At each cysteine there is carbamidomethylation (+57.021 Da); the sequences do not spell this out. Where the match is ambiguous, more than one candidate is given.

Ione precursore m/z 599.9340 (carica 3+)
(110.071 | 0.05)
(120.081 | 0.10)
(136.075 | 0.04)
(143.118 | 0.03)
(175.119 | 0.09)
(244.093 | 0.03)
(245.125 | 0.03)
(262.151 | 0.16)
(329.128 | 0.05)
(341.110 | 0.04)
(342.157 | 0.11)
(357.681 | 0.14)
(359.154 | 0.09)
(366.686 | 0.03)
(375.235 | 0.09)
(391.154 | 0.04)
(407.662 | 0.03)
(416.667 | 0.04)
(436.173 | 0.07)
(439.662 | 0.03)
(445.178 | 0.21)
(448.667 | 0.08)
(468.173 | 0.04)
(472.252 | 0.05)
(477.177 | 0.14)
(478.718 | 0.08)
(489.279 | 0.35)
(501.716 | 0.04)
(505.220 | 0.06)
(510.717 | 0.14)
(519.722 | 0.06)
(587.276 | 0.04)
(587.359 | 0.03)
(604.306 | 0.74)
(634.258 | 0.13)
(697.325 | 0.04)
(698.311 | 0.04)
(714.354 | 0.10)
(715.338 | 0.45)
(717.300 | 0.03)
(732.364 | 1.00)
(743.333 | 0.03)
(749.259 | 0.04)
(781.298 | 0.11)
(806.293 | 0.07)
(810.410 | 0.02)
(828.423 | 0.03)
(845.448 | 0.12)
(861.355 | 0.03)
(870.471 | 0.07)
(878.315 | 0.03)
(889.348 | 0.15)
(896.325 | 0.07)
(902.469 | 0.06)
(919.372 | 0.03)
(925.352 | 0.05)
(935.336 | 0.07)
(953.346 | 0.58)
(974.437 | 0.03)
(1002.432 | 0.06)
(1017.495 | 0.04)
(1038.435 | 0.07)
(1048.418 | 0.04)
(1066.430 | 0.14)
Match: FGHYEM(ox)DGLQDNLSR, probability 0.99
PTMs: oxidation on M6 | Elemental formula: C76H112N22O27S | Mass error: +0.8 ppm | Explained intensity: 82% | Bond coverage: 12 of 14 | Neutral mass: 1796.780 Da
Assignments:
(110.071 | 0.05) "immonium H"
(120.081 | 0.10) "immonium F"
(136.075 | 0.04) "immonium Y"
(143.118 | 0.03) "unknown"
(175.119 | 0.09) "y1+"
(244.093 | 0.03) "internal QD"
(245.125 | 0.03) "y2-NH3+"
(262.151 | 0.16) "y2+"
(329.128 | 0.05) "unknown"
(341.110 | 0.04) "unknown"
(342.157 | 0.11) "b3+"
(357.681 | 0.14) "y6-H2O++"
(359.154 | 0.09) "unknown"
(366.686 | 0.03) "y6++"
(375.235 | 0.09) "y3+"
(391.154 | 0.04) "b6++"
(407.662 | 0.03) "unknown"
(416.667 | 0.04) "unknown"
(436.173 | 0.07) "unknown"
(439.662 | 0.03) "b7-H2O++"
(445.178 | 0.21) "unknown"
(448.667 | 0.08) "b7++"
(468.173 | 0.04) "b8-H2O++"
(472.252 | 0.05) "y4-NH3+"
(477.177 | 0.14) "b8++"
(478.718 | 0.08) "unknown"
(489.279 | 0.35) "y4+"
(501.716 | 0.04) "unknown"
(505.220 | 0.06) "b4+"
(510.717 | 0.14) "unknown"
(519.722 | 0.06) "unknown"
(587.276 | 0.04) "y5-NH3+"
(587.359 | 0.03) "unknown"
(604.306 | 0.74) "y5+"
(634.258 | 0.13) "b5+"
(697.325 | 0.04) "unknown"
(698.311 | 0.04) "unknown"
(714.354 | 0.10) "y6-H2O+"
(715.338 | 0.45) "y6-NH3+"
(717.300 | 0.03) "b6-CH4SO+"
(732.364 | 1.00) "y6+"
(743.333 | 0.03) "unknown"
(749.259 | 0.04) "unknown"
(781.298 | 0.11) "b6+"
(806.293 | 0.07) "unknown"
(810.410 | 0.02) "unknown"
(828.423 | 0.03) "y7-NH3+"
(845.448 | 0.12) "y7+"
(861.355 | 0.03) "unknown"
(870.471 | 0.07) "unknown"
(878.315 | 0.03) "b7-H2O+"
(889.348 | 0.15) "b8-CH4SO+"
(896.325 | 0.07) "b7+"
(902.469 | 0.06) "y8+"
(919.372 | 0.03) "unknown"
(925.352 | 0.05) "a8+"
(935.336 | 0.07) "b8-H2O+"
(953.346 | 0.58) "b8+"
(974.437 | 0.03) "unknown"
(1002.432 | 0.06) "b9-CH4SO+"
(1017.495 | 0.04) "y9+"
(1038.435 | 0.07) "a9+"
(1048.418 | 0.04) "b9-H2O+"
(1066.430 | 0.14) "b9+"

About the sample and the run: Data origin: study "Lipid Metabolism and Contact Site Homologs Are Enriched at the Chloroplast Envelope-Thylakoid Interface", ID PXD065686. Organism(s): Lathyrus oleraceus. The sample: material: chloroplast membrane fraction; extract: sucrose gradient membrane fraction, in-gel tryptic digest. Digested with trypsin. The instrument in this experiment was Orbitrap Eclipse.